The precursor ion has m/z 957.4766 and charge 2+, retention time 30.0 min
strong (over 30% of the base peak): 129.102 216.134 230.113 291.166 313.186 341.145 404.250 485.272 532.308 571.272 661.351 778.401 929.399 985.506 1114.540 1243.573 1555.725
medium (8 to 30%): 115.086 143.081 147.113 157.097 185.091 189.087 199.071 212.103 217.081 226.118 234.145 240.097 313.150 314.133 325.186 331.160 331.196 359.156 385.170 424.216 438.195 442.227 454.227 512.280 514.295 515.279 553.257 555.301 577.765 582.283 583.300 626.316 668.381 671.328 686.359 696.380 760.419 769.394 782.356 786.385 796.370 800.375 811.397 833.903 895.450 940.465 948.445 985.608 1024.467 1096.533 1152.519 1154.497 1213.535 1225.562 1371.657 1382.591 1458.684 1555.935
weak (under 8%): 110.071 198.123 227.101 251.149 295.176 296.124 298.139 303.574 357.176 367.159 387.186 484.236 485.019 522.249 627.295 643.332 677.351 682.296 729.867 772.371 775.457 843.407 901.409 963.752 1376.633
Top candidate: AASEPSKEEPQVEQLGSK
Estimated confidence: firm
Mods: none; Formula: C80H132N22O32; Intensity explained: 51%; Bond coverage: 13 of 17; Protein: Uncharacterized protein C6orf47 (C6orf47, O95873); Protein's organism: Homo sapiens
Fragment matches:
mz,ion
147.113,y1
234.145,y2
291.166,y3
404.250,y4
532.308,y5
661.351,y6
760.419,y7
686.359,y12++
729.867,y13++
778.401,y14++
143.081,b2
230.113,b3
359.156,b4
800.375,b8
577.765,b11++
129.102,y1-H2O
216.134,y2-H2O
514.295,y5-H2O
515.279,y5-NH3
677.351,y12-H2O++
769.394,y14-H2O++
212.103,b3-H2O
341.145,b4-H2O
438.195,b5-H2O
115.086,a2
331.160,a4
295.176,internal-PSK-H2O
296.124,internal-SEP-H2O
313.186,internal-PSK
314.133,internal-SEP
325.186,internal-PQV
357.176,internal-QVE
385.170,internal-ASEP
387.186,internal-KEE
442.227,internal-EPSK
454.227,internal-EPQV
484.236,internal-KEEP
571.272,internal-PSKEE

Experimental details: In terms of species, the sample is from Homo sapiens. Recorded for this sample: clinical group: histologically normal; time: adult; material: CD8+ T cells; extract: basic reversed-phase peptide fractionation; method: basic reversed-phase fractionation, LTQ Orbitrap Elite; fraction: 14. Precursor fragmentation: HCD.